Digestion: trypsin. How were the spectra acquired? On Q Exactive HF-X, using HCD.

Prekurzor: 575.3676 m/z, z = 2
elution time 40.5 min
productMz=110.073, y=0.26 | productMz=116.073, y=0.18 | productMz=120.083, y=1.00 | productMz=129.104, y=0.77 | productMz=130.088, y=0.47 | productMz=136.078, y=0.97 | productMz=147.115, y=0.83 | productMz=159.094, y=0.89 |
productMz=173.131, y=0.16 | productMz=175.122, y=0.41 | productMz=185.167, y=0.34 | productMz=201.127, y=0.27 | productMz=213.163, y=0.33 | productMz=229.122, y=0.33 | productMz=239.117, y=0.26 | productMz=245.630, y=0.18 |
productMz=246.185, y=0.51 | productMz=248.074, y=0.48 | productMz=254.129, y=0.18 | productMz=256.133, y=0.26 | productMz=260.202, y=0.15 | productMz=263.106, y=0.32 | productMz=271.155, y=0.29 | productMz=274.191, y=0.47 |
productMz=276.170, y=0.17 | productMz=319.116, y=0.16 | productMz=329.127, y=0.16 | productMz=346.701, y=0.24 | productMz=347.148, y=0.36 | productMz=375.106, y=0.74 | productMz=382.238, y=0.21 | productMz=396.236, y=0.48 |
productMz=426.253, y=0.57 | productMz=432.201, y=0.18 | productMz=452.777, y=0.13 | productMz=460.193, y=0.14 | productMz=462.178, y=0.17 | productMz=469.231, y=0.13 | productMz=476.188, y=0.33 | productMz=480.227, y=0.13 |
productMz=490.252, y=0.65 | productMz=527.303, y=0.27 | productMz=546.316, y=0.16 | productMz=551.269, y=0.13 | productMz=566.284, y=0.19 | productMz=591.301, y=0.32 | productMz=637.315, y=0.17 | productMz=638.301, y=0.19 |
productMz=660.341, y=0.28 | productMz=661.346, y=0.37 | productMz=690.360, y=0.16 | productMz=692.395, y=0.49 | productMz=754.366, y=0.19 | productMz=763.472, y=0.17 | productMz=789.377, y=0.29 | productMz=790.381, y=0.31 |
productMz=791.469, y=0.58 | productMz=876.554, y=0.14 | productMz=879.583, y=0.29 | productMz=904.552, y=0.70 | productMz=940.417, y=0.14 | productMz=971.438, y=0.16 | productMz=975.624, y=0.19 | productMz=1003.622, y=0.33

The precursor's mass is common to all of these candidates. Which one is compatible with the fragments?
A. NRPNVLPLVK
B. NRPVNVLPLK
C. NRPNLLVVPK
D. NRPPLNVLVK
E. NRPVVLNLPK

D, NRPPLNVLVK. Compare the matched b and y ions: 8 for A, 5 for B, 4 for C, 10 for D and 4 for E.

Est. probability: 99%
Interpreted peaks: 147.115 [y1] | 129.104 [y1-H2O] | 904.552 [b8] | 791.469 [b7] | 246.185 [y2] | 692.395 [b6] | 396.236 [b7^2] | 130.088 [y1-NH3] | 1003.622 [b9] | 879.583 [y8] | 271.155 [b2] | 346.701 [b6^2] | 975.624 [a9] | 254.129 [b2-NH3] | 763.472 [a7] | 876.554 [a8] | 452.777 [b8^2]